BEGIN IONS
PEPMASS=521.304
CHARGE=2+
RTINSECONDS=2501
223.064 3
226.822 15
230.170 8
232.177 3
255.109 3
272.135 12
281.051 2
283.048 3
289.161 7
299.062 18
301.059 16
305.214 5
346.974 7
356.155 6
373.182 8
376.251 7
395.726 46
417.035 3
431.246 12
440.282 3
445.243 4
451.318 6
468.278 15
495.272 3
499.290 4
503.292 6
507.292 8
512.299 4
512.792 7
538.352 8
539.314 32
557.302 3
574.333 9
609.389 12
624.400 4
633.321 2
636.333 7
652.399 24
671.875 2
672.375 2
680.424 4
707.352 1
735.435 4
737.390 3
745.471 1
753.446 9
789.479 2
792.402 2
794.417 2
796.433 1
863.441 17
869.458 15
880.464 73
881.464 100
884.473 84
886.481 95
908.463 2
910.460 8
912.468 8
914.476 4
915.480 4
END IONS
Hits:
1. [TMTpro]-YALTGGR - highly likely
Formula: C40[13C]7H77N11[15N]2O13
Theoretical neutral mass: 1040.5939 Da
Intensity explained: 19%
Backbone bonds with an ion: 4 of 6
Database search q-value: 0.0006
Observed mass: 1040.593 Da
Stretches of unproven order: G5-R7
Peak annotations:
  272.135 y3-NH3+
  289.161 y3+
  305.214 tag ion
  373.182 y4-NH3+
  440.282 a1+
  468.278 b1+
  503.292 y5+
  512.299 prec-H2O++
  512.792 prec-NH3++
  539.314 b2+
  557.302 y6-NH3+
  574.333 y6+
  624.400 a3+
  652.399 b3+
  735.435 b4-H2O+
  753.446 b4+

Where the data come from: Protease: trypsin. Mass spectrometer: Orbitrap Fusion Lumos.